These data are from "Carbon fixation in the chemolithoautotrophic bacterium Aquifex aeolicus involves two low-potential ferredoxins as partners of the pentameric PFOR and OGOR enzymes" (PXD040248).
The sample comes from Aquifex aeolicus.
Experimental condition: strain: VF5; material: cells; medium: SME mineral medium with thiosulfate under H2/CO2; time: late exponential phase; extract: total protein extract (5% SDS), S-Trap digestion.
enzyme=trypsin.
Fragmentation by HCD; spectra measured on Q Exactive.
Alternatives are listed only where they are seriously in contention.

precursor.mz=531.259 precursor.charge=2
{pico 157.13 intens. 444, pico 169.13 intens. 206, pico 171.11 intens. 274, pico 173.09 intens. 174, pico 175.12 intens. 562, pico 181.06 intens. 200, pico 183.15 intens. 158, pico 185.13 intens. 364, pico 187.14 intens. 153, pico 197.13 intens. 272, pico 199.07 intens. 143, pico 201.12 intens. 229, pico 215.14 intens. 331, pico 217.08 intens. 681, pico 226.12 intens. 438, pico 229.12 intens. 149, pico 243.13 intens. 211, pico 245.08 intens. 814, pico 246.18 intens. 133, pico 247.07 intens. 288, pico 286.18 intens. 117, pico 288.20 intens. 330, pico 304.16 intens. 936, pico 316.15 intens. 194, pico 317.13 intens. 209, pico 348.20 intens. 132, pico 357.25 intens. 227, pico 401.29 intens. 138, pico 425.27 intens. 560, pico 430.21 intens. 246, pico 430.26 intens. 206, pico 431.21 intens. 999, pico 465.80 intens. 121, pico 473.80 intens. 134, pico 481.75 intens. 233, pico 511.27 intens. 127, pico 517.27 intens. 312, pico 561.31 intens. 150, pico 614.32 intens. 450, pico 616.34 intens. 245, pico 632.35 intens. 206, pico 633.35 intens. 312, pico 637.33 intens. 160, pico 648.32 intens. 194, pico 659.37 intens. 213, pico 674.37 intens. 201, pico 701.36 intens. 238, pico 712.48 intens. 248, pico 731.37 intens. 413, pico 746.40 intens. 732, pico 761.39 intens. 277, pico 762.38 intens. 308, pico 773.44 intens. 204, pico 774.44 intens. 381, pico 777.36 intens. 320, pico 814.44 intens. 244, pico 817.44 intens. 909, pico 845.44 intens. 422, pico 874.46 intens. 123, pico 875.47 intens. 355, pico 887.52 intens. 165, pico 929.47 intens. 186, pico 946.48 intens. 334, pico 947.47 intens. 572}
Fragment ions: 175.12 [y_1+]; 217.08 [a_2+]; 245.08 [b_2+]; 288.20 [y_2+]; 401.29 [y_3+]; 659.37 [y_5+]; 746.40 [y_6+]; 817.44 [y_7+]; 946.48 [y_8+]
Call: DEASEELLR (prob. 99%)
Modified residues: none
Calculated monoisotopic mass: 1060.5037 Da
Backbone bonds with an ion: 7 of 8
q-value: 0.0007
Residues whose order the peaks leave open: none